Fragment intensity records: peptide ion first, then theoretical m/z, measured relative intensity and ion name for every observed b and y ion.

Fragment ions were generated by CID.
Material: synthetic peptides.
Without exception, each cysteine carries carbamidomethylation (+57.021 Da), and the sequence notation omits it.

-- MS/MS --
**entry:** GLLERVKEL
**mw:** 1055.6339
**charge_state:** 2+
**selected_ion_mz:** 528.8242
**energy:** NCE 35
m/e	RA	ion
171.11	4	b(2)
261.14	4	y(2)
284.20	4	b(3)
387.23	2	y(6)^2
389.24	8	y(3)
398.76	6	b(7)^2
413.24	2	b(4)
443.77	41	y(7)^2
463.28	100	b(8)^2
488.31	3	y(4)
500.31	10	y(8)^2
569.34	9	b(5)
644.41	11	y(5)
668.41	16	b(6)
773.45	18	y(6)
796.50	57	b(7)
886.54	18	y(7)
925.55	2	b(8)

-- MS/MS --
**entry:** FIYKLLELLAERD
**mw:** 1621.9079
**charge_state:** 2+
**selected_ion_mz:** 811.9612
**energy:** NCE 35
m/e	RA	ion
261.16	4	b(2)
290.15	7	y(2)
419.19	9	y(3)
423.22	2	y(7)^2
424.22	5	b(3)
454.27	2	b(7)^2
479.76	1	y(8)^2
490.23	29	y(4)
536.31	2	y(9)^2
552.32	10	b(4)
567.35	3	b(9)^2
600.35	11	y(10)^2
602.87	2	b(10)^2
603.31	27	y(5)
665.40	23	b(5)
667.39	4	b(11)^2
681.89	54	y(11)^2
716.39	28	y(6)
738.43	8	y(12)^2
745.44	100	b(12)^2
778.49	20	b(6)
845.44	38	y(7)
907.53	16	b(7)
958.52	59	y(8)
1020.61	18	b(8)
1071.60	58	y(9)
1133.70	24	b(9)
1199.70	14	y(10)
1204.73	11	b(10)
1333.78	5	b(11)
1362.76	8	y(11)

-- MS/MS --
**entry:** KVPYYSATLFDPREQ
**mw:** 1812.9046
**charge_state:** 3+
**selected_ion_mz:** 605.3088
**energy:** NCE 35
m/e	RA	ion
228.17	3	b(2)
265.14	9	y(4)^2
276.12	2	y(2)
322.65	3	y(5)^2
396.19	23	y(6)^2
432.22	2	y(3)
452.73	11	y(7)^2
455.74	12	b(8)^2
488.29	2	b(4)
503.25	72	y(8)^2
512.28	38	b(9)^2
529.27	76	y(4)
582.29	1	y(10)^2
585.81	36	b(10)^2
643.33	64	b(11)^2
644.30	74	y(5)
651.35	5	b(5)
691.85	1	b(12)^2
738.38	2	b(6)
769.90	5	b(13)^2
791.37	100	y(6)
793.88	16	y(13)^2
809.42	6	b(7)
834.43	10	b(14)^2
843.41	2	y(14)^2
904.45	6	y(7)
910.47	12	b(8)
1005.50	2	y(8)
1023.55	13	b(9)
1170.62	1	b(10)
1285.65	2	b(11)

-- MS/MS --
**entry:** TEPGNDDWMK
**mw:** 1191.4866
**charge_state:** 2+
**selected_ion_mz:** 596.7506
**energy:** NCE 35
m/e	RA	ion
231.10	7	b(2)
481.71	100	y(8)^2
579.26	2	y(4)
694.29	1	y(5)
808.33	2	y(6)
865.35	2	y(7)
962.40	27	y(8)

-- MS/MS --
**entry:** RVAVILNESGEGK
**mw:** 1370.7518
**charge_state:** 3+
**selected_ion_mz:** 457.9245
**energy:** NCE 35
m/e	RA	ion
204.13	10	y(2)
256.18	1	b(2)
270.19	11	b(5)^2
303.64	3	y(6)^2
327.21	68	b(3)
333.18	3	y(3)
360.66	31	y(7)^2
383.75	21	b(7)^2
390.20	23	y(4)
417.20	34	y(8)^2
426.28	37	b(4)
448.27	77	b(8)^2
473.75	3	y(9)^2
477.23	46	y(5)
491.79	11	b(9)^2
520.30	1	b(10)^2
523.28	28	y(10)^2
539.37	100	b(5)
558.80	2	y(11)^2
584.82	7	b(11)^2
606.27	22	y(6)
608.33	21	y(12)^2
613.33	5	b(12)^2
652.45	28	b(6)
720.32	50	y(7)
766.49	5	b(7)
833.40	6	y(8)

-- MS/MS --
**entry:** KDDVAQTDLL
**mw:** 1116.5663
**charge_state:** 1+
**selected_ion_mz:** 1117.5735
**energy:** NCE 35
m/e	RA	ion
458.22	6	b(4)
529.26	15	b(5)
589.32	3	y(5)
657.32	15	b(6)
660.36	2	y(6)
758.37	17	b(7)
759.42	4	y(7)
873.39	76	b(8)
874.45	5	y(8)
986.48	100	b(9)
989.48	1	y(9)

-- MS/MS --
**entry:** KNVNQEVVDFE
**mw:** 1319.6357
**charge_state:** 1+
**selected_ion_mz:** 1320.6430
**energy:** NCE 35
m/e	RA	ion
456.26	2	b(4)
584.32	4	b(5)
713.36	10	b(6)
812.43	28	b(7)
865.39	2	y(7)
911.49	50	b(8)
979.44	1	y(8)
1026.52	100	b(9)
1173.59	56	b(10)
1192.55	2	y(10)

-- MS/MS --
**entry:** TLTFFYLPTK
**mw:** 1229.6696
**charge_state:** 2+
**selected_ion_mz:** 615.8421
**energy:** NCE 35
m/e	RA	ion
215.14	13	b(2)
248.16	2	y(2)
311.18	2	y(5)^2
316.19	13	b(3)
345.21	42	y(3)
384.72	9	y(6)^2
458.30	21	y(4)
463.26	18	b(4)
508.78	36	y(8)^2
565.32	5	y(9)^2
610.32	2	b(5)
621.36	16	y(5)
768.43	100	y(6)
773.39	14	b(6)
886.47	17	b(7)
915.50	36	y(7)
983.52	6	b(8)
1016.55	79	y(8)
1084.57	4	b(9)

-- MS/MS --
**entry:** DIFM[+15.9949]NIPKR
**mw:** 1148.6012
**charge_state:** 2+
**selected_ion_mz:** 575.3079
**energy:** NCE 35
m/e	RA	ion
175.12	7	y(1)
229.12	7	b(2)
303.21	4	y(2)
376.19	10	b(3)
387.72	20	y(6)^2
400.27	100	y(3)
461.25	72	y(7)^2
488.25	3	b(8)^2
513.35	13	y(4)
517.79	45	y(8)^2
523.22	11	b(4)
627.39	21	y(5)
637.27	10	b(5)
750.35	30	b(6)
774.43	15	y(6)
921.50	17	y(7)